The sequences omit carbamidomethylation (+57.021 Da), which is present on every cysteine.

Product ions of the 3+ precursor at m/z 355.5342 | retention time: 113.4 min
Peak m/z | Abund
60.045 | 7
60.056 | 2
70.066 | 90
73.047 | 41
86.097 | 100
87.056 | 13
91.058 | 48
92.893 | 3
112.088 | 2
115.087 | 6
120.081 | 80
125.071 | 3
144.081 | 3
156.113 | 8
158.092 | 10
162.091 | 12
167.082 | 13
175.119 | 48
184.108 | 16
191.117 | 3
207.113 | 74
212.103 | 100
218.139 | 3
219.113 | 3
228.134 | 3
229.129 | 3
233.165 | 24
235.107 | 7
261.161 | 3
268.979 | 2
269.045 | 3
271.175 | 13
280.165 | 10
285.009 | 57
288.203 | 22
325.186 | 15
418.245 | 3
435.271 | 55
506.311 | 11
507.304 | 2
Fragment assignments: 60.045: a1 | 70.066: immonium P | 86.097: immonium L/I | 87.056: immonium N | 112.088: immonium R-17 | 120.081: immonium F | 158.092: y1-17 | 175.119: y1 | 184.108: internal PN-28 | 191.117: internal AF-28 | 207.113: a2 | 212.103: internal PN | 218.139: y3^2 | 219.113: internal AF | 228.134: internal NL | 233.165: internal FI-28 | 235.107: b2 | 261.161: internal FI | 271.175: y2-17 | 288.203: y2 | 325.186: internal PNL | 418.245: y3-17 | 435.271: y3 | 506.311: y4
Possible peptides: {"SFPNLAFIR": "98%"}
PTMs: none
Chemical formula: C51H77N13O12
Explained intensity: 76%
Bond coverage: 5 of 8
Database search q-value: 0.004
Order taken from the database: S1-F2, P3-L5

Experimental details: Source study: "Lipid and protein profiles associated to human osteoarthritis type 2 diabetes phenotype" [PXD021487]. Sample source (organism): Homo sapiens. The proteins were cleaved with trypsin. The mass spectrometer used was Q Exactive, with HCD as the fragmentation method.